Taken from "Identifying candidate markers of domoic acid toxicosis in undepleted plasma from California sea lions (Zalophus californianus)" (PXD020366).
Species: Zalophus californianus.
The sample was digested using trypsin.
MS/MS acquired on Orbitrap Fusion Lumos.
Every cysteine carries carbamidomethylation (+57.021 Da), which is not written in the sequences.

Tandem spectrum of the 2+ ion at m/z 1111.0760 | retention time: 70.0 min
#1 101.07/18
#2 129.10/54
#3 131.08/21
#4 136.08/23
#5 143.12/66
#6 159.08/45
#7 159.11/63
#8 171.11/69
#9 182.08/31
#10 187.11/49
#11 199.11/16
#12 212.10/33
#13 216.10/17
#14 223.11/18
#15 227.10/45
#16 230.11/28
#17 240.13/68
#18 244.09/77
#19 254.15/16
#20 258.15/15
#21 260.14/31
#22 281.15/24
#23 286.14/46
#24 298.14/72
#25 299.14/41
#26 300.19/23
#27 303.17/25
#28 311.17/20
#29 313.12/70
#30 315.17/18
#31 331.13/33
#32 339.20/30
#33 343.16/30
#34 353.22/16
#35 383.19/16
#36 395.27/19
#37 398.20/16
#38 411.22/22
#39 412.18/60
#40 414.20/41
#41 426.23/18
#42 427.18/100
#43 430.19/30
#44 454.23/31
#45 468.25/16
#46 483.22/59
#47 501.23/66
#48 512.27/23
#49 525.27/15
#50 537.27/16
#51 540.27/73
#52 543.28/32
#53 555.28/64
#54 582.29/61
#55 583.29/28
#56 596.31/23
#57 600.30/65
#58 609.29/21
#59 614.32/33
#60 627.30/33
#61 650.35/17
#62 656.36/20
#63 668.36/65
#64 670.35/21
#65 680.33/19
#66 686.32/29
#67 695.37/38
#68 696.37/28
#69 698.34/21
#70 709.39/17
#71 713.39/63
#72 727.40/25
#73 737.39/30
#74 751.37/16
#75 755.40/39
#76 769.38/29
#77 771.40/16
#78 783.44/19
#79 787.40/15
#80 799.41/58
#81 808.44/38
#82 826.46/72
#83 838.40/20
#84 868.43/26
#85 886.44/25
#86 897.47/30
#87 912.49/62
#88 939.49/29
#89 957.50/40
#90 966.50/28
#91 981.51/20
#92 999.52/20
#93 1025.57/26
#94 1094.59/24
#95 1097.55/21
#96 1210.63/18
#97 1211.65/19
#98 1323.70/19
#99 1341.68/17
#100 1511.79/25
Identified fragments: 427.18 = int PEAE, 540.27 = int PEAEL, 298.14 = int PEA, 826.46 = b8+, 313.12 = int DQS-H2O, 171.11 = b2+, 501.23 = b5+, 143.12 = a2+, 600.30 = b6+, 713.39 = b7+, 582.29 = b6-H2O+, 483.22 = b5-H2O+, 286.14 = b3+, 414.20 = b4+, 957.50 = b9+, 695.37 = b7-H2O+, 627.30 = int PEAELS, 212.10 = int SAA-H2O, 331.13 = int DQS, 182.08 = y1+, 430.19 = int VDQS, 343.16 = int VDQ, 939.49 = b9-H2O+, 230.11 = int SAA, 696.37 = b7-NH3+, 1511.79 = b14+, 281.15 = y2+, 136.08 = imm(Y), 300.19 = int SVL, 698.34 = y13++, 656.36 = b12++, 315.17 = int QSV, 426.23 = int KPEA, 101.07 = imm(Q), 258.15 = a3+
Putative peptide: AVDQSVLLMKPEAELSAASVY
Posterior probability: 0.99
Runners-up: none
Mods: none
Elemental formula: C98H161N23O33S
Intensity explained: 44%
Cleavages seen: 12 of 20
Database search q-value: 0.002
Source protein: Alpha-2-macroglobulin (LOC113922167, A0A6J2D0A8)
Location: 599-619
Precursor neutral mass: 2220.137 Da
Peptide ends: one end was not made by the enzyme
Order taken from the database: A1-V2, K10-E12, A13-E14, L15-S19